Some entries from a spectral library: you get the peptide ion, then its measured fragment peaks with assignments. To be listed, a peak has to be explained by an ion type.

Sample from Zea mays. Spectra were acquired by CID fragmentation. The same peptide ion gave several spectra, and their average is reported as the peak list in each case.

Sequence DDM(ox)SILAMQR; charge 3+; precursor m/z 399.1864
m/z: 235.070 height: 17 id: int(M(ox)S),
m/z: 286.147 height: 14 id: y2-NH3,
m/z: 303.173 height: 29 id: y2,
m/z: 360.085 height: 5 id: b3-H2O,
m/z: 378.094 height: 19 id: b3,
m/z: 434.216 height: 44 id: y3,
m/z: 447.117 height: 36 id: b4-H2O,
m/z: 465.127 height: 17 id: b4,
m/z: 505.252 height: 100 id: y4,
m/z: 560.201 height: 17 id: b5-H2O,
m/z: 618.336 height: 19 id: y5
How sure: 99%

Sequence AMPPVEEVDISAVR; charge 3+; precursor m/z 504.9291
m/z: 274.185 height: 10 id: y2,
m/z: 345.220 height: 32 id: y3,
m/z: 397.180 height: 7 id: b4,
m/z: 432.249 height: 59 id: y4,
m/z: 496.248 height: 12 id: b5,
m/z: 545.329 height: 18 id: y5,
m/z: 552.257 height: 17 id: int(PPVEE),
m/z: 598.807 height: 6 id: y11-NH3^2,
m/z: 607.318 height: 15 id: y11^2,
m/z: 651.328 height: 38 id: int(PPVEEV),
m/z: 655.843 height: 53 id: y12^2,
m/z: 656.341 height: 61 id: y12^2+i,
m/z: 660.357 height: 100 id: y6,
m/z: 726.340 height: 11 id: a7,
m/z: 754.345 height: 7 id: b7,
m/z: 759.442 height: 17 id: y7,
m/z: 888.460 height: 7 id: y8
How sure: 99%

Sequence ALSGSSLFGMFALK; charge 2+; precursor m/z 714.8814
m/z: 272.156 height: 4 id: b3,
m/z: 329.172 height: 10 id: b4,
m/z: 331.227 height: 20 id: y3,
m/z: 416.205 height: 10 id: b5,
m/z: 478.297 height: 14 id: y4,
m/z: 479.293 height: 9 id: y4+i,
m/z: 485.225 height: 10 id: b6-H2O,
m/z: 598.313 height: 10 id: b7-H2O,
m/z: 599.308 height: 8 id: b7-H2O+i,
m/z: 609.335 height: 10 id: y5,
m/z: 613.806 height: 11 id: y12-H2O^2,
m/z: 614.310 height: 14 id: y12-NH3^2,
m/z: 622.812 height: 15 id: y12^2,
m/z: 666.356 height: 72 id: y6,
m/z: 670.354 height: 7 id: y13-H2O^2,
m/z: 705.866 height: 23 id: prec-H2O^2,
m/z: 813.422 height: 100 id: y7,
m/z: 926.508 height: 32 id: y8,
m/z: 951.444 height: 4 id: b10,
m/z: 1013.535 height: 44 id: y9,
m/z: 1100.574 height: 29 id: y10,
m/z: 1157.583 height: 29 id: y11,
m/z: 1244.618 height: 60 id: y12
How sure: 99%